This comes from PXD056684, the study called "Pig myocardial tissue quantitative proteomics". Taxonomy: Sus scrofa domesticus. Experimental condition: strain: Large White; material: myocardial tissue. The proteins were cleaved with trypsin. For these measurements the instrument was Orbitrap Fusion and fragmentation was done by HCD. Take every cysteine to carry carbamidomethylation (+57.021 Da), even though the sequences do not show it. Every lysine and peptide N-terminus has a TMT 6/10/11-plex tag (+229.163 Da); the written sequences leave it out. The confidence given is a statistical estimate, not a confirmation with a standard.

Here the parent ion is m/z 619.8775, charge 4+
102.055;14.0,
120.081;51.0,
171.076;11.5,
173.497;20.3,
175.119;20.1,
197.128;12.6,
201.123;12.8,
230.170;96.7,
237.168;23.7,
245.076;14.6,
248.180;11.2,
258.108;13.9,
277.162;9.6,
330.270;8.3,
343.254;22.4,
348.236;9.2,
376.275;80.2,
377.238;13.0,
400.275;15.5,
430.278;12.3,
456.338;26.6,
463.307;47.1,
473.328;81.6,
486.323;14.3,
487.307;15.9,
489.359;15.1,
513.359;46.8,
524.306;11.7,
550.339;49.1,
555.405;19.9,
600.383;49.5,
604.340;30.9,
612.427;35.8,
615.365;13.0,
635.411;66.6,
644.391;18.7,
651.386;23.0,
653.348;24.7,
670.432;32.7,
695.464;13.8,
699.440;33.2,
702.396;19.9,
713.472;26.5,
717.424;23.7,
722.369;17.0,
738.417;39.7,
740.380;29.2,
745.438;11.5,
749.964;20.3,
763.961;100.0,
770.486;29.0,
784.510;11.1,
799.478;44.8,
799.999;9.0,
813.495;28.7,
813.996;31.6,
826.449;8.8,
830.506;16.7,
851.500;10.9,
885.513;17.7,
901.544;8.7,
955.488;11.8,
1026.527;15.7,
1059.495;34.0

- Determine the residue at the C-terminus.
  Residue: lysine (K).

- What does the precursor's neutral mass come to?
  The m/z less the proton mass (1.00728), all multiplied by 4, is 2475.481 Da.

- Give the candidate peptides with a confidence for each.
  IIVDELKQEVISTSSK
Confidence: 0.99

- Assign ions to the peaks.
  102.06 = immonium E; 201.12 = internal IS; 230.17 = tag ion; 245.08 = internal DE; 258.11 = internal QE; 343.25 = b1; 376.28 = y1; 456.34 = b2; 463.31 = y2; 486.32 = internal KQ; 550.34 = y3; 555.41 = b3; 604.34 = y9²⁺; 615.37 = internal KQE; 635.41 = b7²⁺; 651.39 = y4; 670.43 = b4; 699.44 = b8²⁺; 738.42 = y5; 763.96 = b9²⁺; 799.48 = b5; 813.50 = b10²⁺; 814.00 = b10²⁺ 13C; 830.51 = y11-H2O²⁺; 851.50 = y6

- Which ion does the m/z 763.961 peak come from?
  m/z 763.961, ion b9²⁺, the first 9 residues (IIVDELKQE), charge 2+.

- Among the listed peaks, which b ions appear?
  b1, b2, b3, b4, b5, b7, b8, b9 and b10.

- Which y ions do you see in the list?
  y1, y2, y3, y4, y5, y6 and y9.

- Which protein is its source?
  Small ribosomal subunit protein RACK1 (RACK1, P63246), residues 265 to 280.